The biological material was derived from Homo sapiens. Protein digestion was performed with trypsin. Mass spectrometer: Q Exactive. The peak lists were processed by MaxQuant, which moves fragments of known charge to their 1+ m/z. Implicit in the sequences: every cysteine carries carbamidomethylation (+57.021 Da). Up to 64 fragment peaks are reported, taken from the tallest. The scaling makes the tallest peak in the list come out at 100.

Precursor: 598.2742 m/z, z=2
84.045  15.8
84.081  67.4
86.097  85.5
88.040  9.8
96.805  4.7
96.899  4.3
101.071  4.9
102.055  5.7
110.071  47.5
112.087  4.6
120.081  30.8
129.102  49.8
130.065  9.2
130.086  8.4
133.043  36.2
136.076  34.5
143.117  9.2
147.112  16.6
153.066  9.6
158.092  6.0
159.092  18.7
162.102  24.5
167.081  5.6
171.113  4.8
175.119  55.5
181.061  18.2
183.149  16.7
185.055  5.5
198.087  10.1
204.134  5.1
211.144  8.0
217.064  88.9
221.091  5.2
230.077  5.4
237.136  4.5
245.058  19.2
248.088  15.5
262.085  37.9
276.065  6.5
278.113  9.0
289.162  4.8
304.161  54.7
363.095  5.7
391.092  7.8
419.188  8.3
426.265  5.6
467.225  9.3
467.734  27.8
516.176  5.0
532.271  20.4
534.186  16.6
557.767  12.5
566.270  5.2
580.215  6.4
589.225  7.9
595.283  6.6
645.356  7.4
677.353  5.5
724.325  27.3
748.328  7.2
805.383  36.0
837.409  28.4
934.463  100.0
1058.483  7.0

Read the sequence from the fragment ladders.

Precursor (2+) at m/z 598.2742: neutral mass 1194.534 Da.

Series: y; read from: C-terminus; start: water plus a proton (19.018):
y1 175.119: +156.101 = R
y2 304.161: +129.042 = E
y3 467.225: +163.064 = Y
y4 595.283: +128.058 = Q
y5 724.325: +129.042 = E
y6 837.409: +113.084 = L/I
y7 934.463: +97.054 = P
Interval from the last y ion to the full peptide (MH+): 261.08 = a gap, perhaps C(+57.02) + T, or M(+15.99) + N

What the steps support is [gap 261.08]PLEQYER; they leave the rest open. Leu and Ile weigh the same, so both are written L.

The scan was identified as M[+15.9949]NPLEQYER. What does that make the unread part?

M[+15.9949]N weighs 261.078, for the gap of 261.08.
Total: 1194.534 Da calculated, 1194.534 Da from the precursor.

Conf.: 0.99
Peaks accounted for:
y1	175.119
y2	304.161
y3	467.225
y4	595.283
y5	724.325
y6	837.409
y7	934.463
y7++	467.734
b2	262.085
y1-NH3	158.092
b2-CH4SO	198.087
b2-NH3	245.058
E-H2O immonium	84.045
L/I immonium	86.097
Q immonium	101.071
E immonium	102.055
R-NH3 immonium	112.087
Y immonium	136.076